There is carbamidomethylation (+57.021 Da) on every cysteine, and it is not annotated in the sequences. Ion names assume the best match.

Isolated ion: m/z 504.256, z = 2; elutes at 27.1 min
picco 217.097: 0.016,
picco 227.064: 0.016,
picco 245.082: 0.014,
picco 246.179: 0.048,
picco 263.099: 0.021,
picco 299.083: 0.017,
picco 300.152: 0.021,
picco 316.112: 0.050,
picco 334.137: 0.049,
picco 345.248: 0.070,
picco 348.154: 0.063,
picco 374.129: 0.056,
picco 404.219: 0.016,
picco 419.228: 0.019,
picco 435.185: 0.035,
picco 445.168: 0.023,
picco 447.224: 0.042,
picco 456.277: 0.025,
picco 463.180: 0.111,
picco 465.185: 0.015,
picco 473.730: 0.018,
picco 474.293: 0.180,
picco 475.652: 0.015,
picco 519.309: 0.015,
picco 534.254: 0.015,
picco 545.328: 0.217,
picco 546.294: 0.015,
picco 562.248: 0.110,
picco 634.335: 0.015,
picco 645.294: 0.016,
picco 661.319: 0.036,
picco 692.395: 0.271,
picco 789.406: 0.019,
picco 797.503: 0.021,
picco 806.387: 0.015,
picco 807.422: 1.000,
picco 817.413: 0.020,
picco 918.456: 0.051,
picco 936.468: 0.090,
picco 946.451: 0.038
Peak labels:
y2	246.18
y3	345.25
y4	474.29
y5	545.33
y6	692.40
y7	807.42
y7++	404.22
y8	936.47
b3	316.11
b4	463.18
y4-H2O	456.28
y7-H2O	789.41
y8-H2O	918.46
b4-H2O	445.17
a4	435.19
AEV internal	300.15
DFA internal	334.14
FAE internal	348.15
FAEV internal	447.22
Interpretation: AEDFAEVVK [confident]
Chemical formula: C45H70N10O16
Cleavages seen: 7 of 8
Protein's organism: Caulobacter vibrioides
Residues the ladder does not order: V8-K9

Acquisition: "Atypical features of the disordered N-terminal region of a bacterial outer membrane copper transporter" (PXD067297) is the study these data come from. The biological source of the sample is Caulobacter vibrioides NA1000. Sample conditions: strain: NA1000; medium: PYE. Protein digestion was performed with trypsin. Acquisition instrument: timsTOF Pro.